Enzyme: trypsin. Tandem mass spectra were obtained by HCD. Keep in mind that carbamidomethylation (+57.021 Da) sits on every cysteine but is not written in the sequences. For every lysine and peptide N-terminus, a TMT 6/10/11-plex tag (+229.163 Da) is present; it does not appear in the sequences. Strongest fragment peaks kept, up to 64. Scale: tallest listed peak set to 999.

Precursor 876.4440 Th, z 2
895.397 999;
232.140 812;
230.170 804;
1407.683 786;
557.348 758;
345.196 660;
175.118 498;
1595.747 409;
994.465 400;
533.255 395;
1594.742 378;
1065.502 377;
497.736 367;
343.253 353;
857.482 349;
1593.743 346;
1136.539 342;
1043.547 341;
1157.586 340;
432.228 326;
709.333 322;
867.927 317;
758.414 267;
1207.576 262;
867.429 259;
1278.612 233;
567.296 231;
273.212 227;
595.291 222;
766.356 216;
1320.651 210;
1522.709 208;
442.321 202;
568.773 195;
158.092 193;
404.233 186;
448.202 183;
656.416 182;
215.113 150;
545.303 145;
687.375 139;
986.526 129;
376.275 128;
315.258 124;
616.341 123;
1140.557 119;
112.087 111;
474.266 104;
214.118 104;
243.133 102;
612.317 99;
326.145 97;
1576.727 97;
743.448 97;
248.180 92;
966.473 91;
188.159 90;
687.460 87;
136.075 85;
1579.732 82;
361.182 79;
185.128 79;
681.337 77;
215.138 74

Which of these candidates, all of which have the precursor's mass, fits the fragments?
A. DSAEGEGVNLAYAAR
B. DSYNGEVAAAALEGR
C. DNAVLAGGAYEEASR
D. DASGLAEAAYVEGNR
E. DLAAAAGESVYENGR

B = DSYNGEVAAAALEGR. Matched b and y ion counts: 5 for A, 25 for B, 3 for C, 3 for D and 4 for E.

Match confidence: very high, 99%
Explained peaks:
mz,ion
112.087,R-NH3 immonium
136.075,Y immonium
158.092,y1-NH3
175.118,y1
185.128,internal-AL
214.118,internal-AAA
215.113,y2-NH3
215.138,internal-LE-CO
230.170,tag ion
232.140,y2
243.133,internal-LE
345.196,b1
361.182,y3
404.233,a2
432.228,b2
474.266,y4
545.303,y5
567.296,a3
595.291,b3
616.341,y6
681.337,a4
687.375,y7
709.333,b4
758.414,y8
766.356,b5
857.482,y9
867.429,p-H2O^2+
867.927,p-NH3^2+
895.397,b6
966.473,a7
986.526,y10
994.465,b7
1043.547,y11
1065.502,b8
1136.539,b9
1140.557,y12-NH3
1157.586,y12
1207.576,b10
1278.612,b11
1320.651,y13
1407.683,y14